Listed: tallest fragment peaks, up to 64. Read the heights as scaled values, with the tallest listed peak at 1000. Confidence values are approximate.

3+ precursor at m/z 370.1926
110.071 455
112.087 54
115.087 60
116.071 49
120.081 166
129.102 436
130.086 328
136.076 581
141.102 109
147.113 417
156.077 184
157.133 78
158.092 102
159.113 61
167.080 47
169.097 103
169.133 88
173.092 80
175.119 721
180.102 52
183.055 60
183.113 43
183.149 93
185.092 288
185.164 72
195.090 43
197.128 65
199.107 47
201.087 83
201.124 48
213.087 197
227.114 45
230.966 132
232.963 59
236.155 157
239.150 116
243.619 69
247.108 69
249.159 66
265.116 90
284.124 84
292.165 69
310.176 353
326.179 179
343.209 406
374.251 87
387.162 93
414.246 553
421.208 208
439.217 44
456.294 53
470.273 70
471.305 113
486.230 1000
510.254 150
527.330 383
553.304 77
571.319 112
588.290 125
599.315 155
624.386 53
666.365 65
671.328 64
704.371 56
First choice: VRDDLAEYK
Chance of being right: 0.99
PTMs: none
Elemental formula: C48H77N13O17
Theoretical neutral mass: 1107.5560 Da
Error: -0.1 ppm
Explained intensity: 45%
Measured neutral mass: 1107.556 Da
Interpreted peaks:
486.230: b4
136.076: immonium Y
129.102: y1-18
147.113: y1
343.209: a3
310.176: y2
130.086: y1-17
421.208: y3-18
120.081: b2-17^2
599.315: b5
510.254: y4
239.150: b2-17
571.319: a5
387.162: RDD internal
243.619: b4^2
292.165: y2-18
112.087: immonium R-17
439.217: y3

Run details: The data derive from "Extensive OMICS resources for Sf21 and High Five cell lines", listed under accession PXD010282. Species in the dataset: Spodoptera frugiperda and Trichoplusia ni. Conditions of this sample: strain: Sf21; material: cells; extract: tryptic peptides, high pH reversed-phase prefractionated; method: MaxQuant Andromeda peak list, HCD FTMS. The digesting enzyme was trypsin. Charge deconvolution was applied to those fragments whose charge was readable.